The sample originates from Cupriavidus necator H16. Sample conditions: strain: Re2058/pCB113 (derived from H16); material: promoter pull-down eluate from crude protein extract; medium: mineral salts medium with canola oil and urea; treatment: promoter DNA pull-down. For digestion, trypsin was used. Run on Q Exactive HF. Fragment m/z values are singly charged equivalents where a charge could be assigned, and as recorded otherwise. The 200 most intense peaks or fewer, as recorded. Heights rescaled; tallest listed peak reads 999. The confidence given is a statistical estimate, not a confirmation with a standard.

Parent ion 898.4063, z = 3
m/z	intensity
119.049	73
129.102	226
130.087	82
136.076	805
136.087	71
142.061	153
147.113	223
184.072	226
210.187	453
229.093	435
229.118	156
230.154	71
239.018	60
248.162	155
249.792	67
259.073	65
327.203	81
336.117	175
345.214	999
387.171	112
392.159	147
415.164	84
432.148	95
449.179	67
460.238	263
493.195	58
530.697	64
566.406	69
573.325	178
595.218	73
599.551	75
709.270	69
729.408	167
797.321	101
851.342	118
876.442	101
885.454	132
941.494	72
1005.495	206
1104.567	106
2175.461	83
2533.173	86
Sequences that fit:
1. (cam)-GNYGYNAASGEYGDLVEM(ox)GVLDPTK (65%)
Observed mass: 2692.197 Da
Fragment ions:
129.102 y1-H2O
130.087 y1-NH3
136.076 imm Y
147.113 y1
229.093 b2
229.118 DL internal
230.154 y2-H2O
248.162 y2
327.203 y3-H2O
336.117 YGD internal
345.214 y3
392.159 b3
432.148 b4-NH3
449.179 b4
460.238 y4
573.325 y5
595.218 b5-NH3
729.408 y7
797.321 b7
851.342 b8-NH3
876.442 y8
941.494 y9-CH4SO
1005.495 y9
1104.567 y10